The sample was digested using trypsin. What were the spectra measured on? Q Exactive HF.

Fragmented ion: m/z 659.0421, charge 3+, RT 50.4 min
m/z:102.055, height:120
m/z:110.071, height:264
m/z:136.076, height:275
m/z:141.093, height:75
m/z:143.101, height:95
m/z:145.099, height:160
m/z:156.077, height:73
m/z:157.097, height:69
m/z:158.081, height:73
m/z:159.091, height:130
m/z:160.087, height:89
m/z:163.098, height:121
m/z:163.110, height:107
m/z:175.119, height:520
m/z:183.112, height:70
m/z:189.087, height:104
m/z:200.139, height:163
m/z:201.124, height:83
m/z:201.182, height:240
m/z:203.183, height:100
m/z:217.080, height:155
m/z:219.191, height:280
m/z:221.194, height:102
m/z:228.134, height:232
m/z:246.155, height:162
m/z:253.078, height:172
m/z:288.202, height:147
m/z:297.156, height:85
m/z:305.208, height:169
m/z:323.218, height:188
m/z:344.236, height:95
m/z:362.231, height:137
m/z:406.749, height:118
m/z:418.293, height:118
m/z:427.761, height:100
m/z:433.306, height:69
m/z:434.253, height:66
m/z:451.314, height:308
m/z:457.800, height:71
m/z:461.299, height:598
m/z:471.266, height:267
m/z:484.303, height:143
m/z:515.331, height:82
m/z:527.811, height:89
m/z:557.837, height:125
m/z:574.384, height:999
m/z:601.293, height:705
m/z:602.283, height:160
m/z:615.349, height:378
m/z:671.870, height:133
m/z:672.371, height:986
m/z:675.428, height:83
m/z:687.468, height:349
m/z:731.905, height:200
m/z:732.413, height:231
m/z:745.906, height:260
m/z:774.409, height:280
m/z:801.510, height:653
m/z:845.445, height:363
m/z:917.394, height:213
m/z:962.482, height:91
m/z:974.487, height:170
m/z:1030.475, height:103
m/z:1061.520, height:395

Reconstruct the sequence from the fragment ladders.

Precursor m/z = 659.0421, charge = 3+, neutral mass = 1974.104 Da.

Start at 19.018 (water plus a proton) and follow the y series from the C-terminus:
y1 175.119: +156.101 = R
y2 288.202: +113.083 = L/I
y4 515.331: +227.129 = a gap that could be A + R, or L/I + N, or Q + V
y ion 774.409: +259.078 = a gap, left open
y ion 845.445: +71.036 = A
y ion 974.487: +129.042 = E
y ion 1061.520: +87.033 = S
From the last y ion to the whole peptide (MH+): 913.59 = a gap, left open

b-ion ladder, read starting at the N-terminus, from a single proton (1.007):
b1 362.231: +361.224 = G with the terminal +304.21
b2 461.299: +99.068 = V
b3 574.384: +113.085 = L/I
b4 687.468: +113.084 = L/I
b5 801.510: +114.042 = N

Joining the ladders at b 801.510 and y 1061.520: 113.09 = L/I

Together the steps give (+304.21)-GVLLNLSEA[gap 259.078][gap 227.129]LR, with each open stretch written as its mass. L = Leu or Ile.

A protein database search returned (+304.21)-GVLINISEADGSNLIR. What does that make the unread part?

259.078: DGS, 259.080 by calculation
227.129: NL, 227.127 by calculation
Peptide mass: 1974.105 Da (calculated).

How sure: secure
What each peak is: {"b3": 574.384, "b5": 801.510, "b2": 461.299, "y1": 175.119, "y10": 1061.520, "y8": 845.445, "b4": 687.468, "y7": 774.409, "y9": 974.487, "y2": 288.202, "b1": 362.231, "immonium E": 102.055, "y4": 515.331, "a2": 433.306}